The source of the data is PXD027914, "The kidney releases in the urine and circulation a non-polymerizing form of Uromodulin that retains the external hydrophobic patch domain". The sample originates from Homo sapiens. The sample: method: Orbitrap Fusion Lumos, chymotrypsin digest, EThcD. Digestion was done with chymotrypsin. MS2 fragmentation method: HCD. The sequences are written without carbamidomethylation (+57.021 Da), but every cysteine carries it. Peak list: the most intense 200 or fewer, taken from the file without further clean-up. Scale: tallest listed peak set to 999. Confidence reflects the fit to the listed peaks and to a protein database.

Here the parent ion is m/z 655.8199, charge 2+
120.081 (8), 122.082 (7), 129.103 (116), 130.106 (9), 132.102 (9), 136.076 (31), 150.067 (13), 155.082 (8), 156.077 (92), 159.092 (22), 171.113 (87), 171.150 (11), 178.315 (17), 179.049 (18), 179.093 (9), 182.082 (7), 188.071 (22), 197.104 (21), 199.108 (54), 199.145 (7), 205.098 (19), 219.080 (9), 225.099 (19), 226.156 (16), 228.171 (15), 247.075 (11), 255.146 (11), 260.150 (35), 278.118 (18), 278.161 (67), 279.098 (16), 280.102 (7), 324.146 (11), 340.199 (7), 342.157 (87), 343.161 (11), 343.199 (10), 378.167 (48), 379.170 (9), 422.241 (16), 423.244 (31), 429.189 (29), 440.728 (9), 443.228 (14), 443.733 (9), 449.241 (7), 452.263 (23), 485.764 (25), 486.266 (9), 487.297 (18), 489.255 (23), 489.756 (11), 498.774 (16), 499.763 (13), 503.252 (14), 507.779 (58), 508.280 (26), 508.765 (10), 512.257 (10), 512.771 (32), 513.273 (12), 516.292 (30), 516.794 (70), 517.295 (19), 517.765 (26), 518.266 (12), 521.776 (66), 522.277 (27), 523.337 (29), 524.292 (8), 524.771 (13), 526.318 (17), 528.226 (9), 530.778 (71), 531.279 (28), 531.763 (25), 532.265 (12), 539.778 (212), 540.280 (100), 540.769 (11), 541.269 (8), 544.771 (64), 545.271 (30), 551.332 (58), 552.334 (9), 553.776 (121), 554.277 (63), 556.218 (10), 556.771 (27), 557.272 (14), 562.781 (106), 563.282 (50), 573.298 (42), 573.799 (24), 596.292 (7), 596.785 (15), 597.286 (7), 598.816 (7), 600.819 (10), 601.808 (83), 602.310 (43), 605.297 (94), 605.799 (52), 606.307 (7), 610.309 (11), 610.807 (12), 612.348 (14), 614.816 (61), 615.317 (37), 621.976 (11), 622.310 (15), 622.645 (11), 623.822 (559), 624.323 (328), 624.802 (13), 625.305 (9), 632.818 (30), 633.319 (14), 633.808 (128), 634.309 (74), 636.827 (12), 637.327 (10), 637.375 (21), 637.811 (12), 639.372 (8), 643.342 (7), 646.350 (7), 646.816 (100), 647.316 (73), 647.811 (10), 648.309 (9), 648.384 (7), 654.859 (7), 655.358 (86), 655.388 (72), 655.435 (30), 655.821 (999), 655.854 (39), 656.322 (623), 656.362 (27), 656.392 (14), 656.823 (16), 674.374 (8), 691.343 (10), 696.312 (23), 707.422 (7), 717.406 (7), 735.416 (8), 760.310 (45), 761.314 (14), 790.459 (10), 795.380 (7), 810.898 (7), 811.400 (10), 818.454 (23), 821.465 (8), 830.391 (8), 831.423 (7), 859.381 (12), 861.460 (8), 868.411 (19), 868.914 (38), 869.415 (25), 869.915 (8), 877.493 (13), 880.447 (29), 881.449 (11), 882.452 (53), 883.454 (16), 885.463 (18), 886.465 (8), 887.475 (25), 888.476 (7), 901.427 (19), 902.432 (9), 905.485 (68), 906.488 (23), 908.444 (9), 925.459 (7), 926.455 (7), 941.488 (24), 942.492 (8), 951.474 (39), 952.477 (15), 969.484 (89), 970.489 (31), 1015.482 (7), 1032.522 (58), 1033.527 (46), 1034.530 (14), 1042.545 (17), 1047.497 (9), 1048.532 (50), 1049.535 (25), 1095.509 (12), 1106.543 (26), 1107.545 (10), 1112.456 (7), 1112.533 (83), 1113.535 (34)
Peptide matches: {"TPPRVPSM(ox)SHW": "95%"}
Mods: oxidation on M8
Elemental formula: C58H87N17O16S
Calculated mass: 1309.6237 Da
Matched intensity: 57%
Bond coverage: 10 of 10
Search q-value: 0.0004
Source protein: Sushi domain-containing protein 2 (SUSD2, Q9UGT4)
Residues: 399-409
Organism: Homo sapiens
Neutral mass: 1309.625 Da
Residues whose order the peaks leave open: none
Peak identities: y1 205.098 | y2 342.157 | y3 429.189 | y6 760.310 | y7 859.381 | y8 1015.482 | y9 1112.533 | y9++ 556.771 | y10++ 605.297 | b2 199.108 | b4 452.263 | b5 551.332 | b6 648.384 | b7 735.416 | b8 882.452 | b9 969.484 | b10 1106.543 | b10++ 553.776 | y2-H2O 324.146 | y6-CH4SO 696.312 | y7-CH4SO 795.380 | y9-CH4SO 1048.532 | y9-NH3 1095.509 | y9-CH4SO++ 524.771 | y10-CH4SO++ 573.298 | y10-H2O++ 596.292 | y10-NH3++ 596.785 | b7-H2O 717.406 | b8-CH4SO 818.454 | b9-CH4SO 905.485 | b9-H2O 951.474 | b10-CH4SO 1042.545 | b10-H2O++ 544.771 | a2 171.113 | a5 523.337 | a7 707.422 | a9 941.488 | precursor-CH4SO++ 623.822 | precursor-H2O++ 646.816 | precursor++ 655.821 | int PSM(ox)SH 556.218 | imm. W 159.092 | y2 M+1 343.161 | b10-H2O++ M+1 545.271 | b5 M+1 552.334 | b10++ M+1 554.277 | y9++ M+1 557.272 | y10-CH4SO++ M+1 573.799 | y10-NH3++ M+1 597.286 | y10++ M+1 605.799 | y10++ M+2 606.307 | precursor-CH4SO++ M+1 624.323 | precursor-H2O++ M+1 647.316 | precursor++ M+1 656.322 | precursor++ M+2 656.823 | y6 M+1 761.314 | b8 M+1 883.454 | b9-CH4SO M+1 906.488 | a9 M+1 942.492 | b9-H2O M+1 952.477 | b9 M+1 970.489 | y9-CH4SO M+1 1049.535 | b10 M+1 1107.545 | y9 M+1 1113.535